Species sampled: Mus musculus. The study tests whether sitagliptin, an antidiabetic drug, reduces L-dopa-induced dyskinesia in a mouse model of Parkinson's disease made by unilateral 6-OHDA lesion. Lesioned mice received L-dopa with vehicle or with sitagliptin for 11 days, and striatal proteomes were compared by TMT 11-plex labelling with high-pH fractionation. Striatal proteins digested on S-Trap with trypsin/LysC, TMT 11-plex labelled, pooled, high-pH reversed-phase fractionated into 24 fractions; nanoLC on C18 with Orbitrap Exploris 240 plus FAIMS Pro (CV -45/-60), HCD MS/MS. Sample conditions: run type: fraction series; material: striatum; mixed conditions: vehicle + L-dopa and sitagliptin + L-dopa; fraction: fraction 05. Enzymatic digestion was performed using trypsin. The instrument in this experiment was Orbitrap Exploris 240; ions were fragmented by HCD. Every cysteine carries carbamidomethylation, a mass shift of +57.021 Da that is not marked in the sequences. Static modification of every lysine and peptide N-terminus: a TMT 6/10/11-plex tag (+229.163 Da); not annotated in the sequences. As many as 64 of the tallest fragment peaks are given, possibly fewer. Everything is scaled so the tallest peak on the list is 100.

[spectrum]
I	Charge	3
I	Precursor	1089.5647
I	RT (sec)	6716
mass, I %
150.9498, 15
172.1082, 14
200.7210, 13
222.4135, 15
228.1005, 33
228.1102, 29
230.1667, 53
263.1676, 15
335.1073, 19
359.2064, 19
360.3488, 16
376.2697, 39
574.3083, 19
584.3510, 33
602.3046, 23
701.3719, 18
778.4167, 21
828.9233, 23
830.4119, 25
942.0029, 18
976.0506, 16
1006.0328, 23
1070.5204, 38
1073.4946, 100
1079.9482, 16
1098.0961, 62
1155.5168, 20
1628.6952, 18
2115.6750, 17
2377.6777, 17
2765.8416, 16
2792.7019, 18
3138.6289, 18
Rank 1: EGWVEQDPKEILQSVYECIEK (prob. 99%)
Mods: only the fixed ones
Elemental formula: C138[13C]12H235N30[15N]3O45S
Mass error: -13.0 ppm
Share of listed intensity explained: 54%
Bonds covered: 11 of 20
Protein: Glycerol kinase (Gk, Q64516)
Residues: 50-70
Ion assignments:
ion	m/z
b7+	1073.4946
whole tag	230.1667
y1+	376.2697
y6+	1070.5204
internal PKE	584.3510
b5+	830.4119
b10++	828.9233
b13++	1006.0328
b3+	602.3046
y4+	778.4167
b1+	359.2064
a3+	574.3083
b4+	701.3719
b12++	942.0029